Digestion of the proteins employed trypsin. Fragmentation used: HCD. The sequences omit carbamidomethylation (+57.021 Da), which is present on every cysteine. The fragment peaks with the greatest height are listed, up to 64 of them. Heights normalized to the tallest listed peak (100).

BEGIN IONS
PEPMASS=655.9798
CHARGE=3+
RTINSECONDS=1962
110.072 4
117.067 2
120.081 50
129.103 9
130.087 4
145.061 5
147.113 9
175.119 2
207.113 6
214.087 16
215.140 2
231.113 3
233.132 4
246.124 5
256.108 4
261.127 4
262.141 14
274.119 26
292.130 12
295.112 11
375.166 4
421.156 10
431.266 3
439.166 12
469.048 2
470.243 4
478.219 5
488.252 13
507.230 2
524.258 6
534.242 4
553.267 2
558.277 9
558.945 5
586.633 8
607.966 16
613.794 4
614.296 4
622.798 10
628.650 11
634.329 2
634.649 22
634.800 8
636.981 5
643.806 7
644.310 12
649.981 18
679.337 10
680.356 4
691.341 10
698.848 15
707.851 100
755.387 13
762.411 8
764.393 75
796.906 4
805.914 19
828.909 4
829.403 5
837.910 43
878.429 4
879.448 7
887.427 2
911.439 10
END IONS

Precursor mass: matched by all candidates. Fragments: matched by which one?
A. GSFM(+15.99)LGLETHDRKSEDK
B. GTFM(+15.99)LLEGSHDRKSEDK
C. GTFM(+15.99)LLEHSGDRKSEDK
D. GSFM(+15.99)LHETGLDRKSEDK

Choice A, GSFM(+15.99)LGLETHDRKSEDK.

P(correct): 99%
Matched peaks:
m/z 110.072: imm(H)
m/z 117.067: a2
m/z 120.081: imm(F)
m/z 129.103: y1-H2O
m/z 130.087: y1-NH3
m/z 145.061: b2
m/z 147.113: y1
m/z 233.132: int(M(+15.99)L-CO)
m/z 261.127: int(M(+15.99)L)
m/z 262.141: y2
m/z 274.119: b3-H2O
m/z 292.130: b3
m/z 295.112: int(FM(+15.99))
m/z 375.166: b4-CH4SO
m/z 421.156: b4-H2O
m/z 439.166: b4
m/z 478.219: y4
m/z 488.252: b5-CH4SO
m/z 534.242: b5-H2O
m/z 558.277: y9++
m/z 558.945: y14+++
m/z 607.966: y15+++
m/z 613.794: y10-H2O++
m/z 614.296: y10-H2O++ M+1
m/z 622.798: y10++
m/z 634.649: precursor-CH4SO+++
m/z 636.981: y16+++
m/z 649.981: precursor-H2O+++
m/z 679.337: y11++
m/z 698.848: y12-H2O++
m/z 707.851: y12++
m/z 755.387: y13-H2O++
m/z 762.411: y6
m/z 764.393: y13++
m/z 805.914: y14-CH4SO++
m/z 828.909: y14-H2O++
m/z 829.403: y14-NH3++
m/z 837.910: y14++
m/z 879.448: y15-CH4SO++
m/z 911.439: y15++